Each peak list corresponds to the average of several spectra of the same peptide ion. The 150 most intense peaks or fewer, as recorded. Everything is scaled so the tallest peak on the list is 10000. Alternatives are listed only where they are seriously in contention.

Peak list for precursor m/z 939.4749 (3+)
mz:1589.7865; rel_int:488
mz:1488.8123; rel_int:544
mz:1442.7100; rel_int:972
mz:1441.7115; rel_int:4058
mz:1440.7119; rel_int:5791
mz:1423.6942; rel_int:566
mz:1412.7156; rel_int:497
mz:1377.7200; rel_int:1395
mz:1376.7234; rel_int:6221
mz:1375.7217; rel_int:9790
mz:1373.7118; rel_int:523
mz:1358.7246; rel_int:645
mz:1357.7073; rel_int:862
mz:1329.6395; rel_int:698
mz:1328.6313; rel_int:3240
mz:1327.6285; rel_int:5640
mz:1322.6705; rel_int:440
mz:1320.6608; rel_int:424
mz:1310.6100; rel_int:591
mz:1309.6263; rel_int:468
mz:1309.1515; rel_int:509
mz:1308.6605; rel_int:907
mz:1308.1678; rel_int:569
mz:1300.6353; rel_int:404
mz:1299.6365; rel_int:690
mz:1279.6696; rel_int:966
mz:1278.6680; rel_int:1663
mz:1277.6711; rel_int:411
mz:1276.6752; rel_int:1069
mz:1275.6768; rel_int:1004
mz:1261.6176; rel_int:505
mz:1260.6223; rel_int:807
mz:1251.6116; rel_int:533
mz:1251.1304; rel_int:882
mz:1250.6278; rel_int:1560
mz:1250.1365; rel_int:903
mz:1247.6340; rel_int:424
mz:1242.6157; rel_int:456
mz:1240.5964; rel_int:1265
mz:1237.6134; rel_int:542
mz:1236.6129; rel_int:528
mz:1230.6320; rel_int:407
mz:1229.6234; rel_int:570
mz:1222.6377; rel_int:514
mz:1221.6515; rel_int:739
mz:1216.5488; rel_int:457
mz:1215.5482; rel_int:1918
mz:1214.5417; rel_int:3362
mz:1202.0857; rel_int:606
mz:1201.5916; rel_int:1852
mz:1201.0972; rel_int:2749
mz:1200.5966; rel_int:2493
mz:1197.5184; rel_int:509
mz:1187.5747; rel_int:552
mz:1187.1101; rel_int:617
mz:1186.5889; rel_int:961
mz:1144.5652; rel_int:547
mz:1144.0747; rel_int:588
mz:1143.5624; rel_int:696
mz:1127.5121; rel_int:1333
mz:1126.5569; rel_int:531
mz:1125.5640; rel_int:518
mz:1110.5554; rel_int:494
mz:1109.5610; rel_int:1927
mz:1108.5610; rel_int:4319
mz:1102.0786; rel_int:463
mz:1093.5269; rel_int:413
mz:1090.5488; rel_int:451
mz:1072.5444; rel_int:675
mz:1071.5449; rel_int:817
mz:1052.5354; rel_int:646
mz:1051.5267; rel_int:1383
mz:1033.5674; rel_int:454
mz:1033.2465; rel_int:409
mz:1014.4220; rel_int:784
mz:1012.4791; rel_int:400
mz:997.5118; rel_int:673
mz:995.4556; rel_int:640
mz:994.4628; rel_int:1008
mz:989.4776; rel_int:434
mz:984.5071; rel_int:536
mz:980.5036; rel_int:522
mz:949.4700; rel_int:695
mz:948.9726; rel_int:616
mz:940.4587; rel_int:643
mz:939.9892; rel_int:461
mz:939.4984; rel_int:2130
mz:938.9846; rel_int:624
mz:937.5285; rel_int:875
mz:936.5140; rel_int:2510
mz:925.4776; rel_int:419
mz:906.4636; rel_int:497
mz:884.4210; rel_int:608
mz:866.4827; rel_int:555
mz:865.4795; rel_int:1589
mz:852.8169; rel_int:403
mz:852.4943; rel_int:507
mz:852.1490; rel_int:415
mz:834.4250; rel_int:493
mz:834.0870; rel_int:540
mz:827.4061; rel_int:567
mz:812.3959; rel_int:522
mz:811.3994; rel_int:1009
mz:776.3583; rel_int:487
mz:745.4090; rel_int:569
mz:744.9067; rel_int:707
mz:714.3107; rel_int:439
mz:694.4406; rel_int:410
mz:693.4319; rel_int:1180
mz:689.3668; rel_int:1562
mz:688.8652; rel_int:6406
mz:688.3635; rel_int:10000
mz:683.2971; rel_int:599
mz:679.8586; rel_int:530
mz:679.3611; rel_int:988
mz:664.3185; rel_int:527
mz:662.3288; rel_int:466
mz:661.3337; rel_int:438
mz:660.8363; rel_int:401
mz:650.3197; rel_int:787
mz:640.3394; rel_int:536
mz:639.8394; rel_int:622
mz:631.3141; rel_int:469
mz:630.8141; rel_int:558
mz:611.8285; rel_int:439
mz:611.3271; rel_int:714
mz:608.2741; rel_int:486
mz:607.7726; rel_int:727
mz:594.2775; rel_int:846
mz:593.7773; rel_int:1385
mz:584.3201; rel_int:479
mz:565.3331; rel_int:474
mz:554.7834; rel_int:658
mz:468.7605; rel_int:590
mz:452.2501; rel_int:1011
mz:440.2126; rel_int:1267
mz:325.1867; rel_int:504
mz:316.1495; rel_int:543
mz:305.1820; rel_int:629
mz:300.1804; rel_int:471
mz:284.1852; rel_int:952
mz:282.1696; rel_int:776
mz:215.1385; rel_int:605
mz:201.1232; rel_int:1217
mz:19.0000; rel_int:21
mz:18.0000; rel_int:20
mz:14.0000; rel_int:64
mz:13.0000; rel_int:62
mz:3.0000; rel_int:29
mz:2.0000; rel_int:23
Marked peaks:
y3 305.18
y4 452.25
y5 565.33
y6 693.43
y8 865.48
y9 936.51
y9^2 468.76
y11 1108.56
y11^2 554.78
y12 1221.65
y12^2 611.33
y13 1278.67
y13^2 639.84
y14 1375.72
y14^2 688.36
y15 1488.81
y15^2 744.91
y23^2 1187.11
y24^3 834.43
b2 201.12
b3 316.15
b22^2 1126.56
y11-H2O 1090.55
y14-H2O 1357.71
y14-H2O^2 679.36
y24-NH3^2 1242.62
y25-H2O^2 1299.64
b11-H2O 1197.52
b12-H2O 1310.61
b13-H2O 1423.69
internal-PGLG 325.19
internal-PGLGD 440.21
y12^2 iso1 611.83
y13^2 iso1 640.34
y14-H2O^2 iso1 679.86
y14^2 iso1 688.87
y14^2 iso2 689.37
y6 iso1 694.44
y15^2 iso1 745.41
y8 iso1 866.48
y9 iso1 937.53
y11 iso1 1109.56
y11 iso2 1110.56
y12 iso1 1222.64
y13 iso1 1279.67
y14-H2O iso1 1358.72
y14 iso1 1376.72
y14 iso2 1377.72
Putative IDs:
- SIDQGLN[Deamidated]EHGYIIPGLGDAGDKIFGTK (prob. 0.99)
Mods: deamidation on N7
Theoretical neutral mass: 2815.4028 Da
Explained intensity: 45%
Protein match: Uracil phosphoribosyltransferase (upp, P0A8F0)
Taxon: Escherichia coli

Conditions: The origin of the sample is Escherichia coli. Precursor fragmentation: HCD.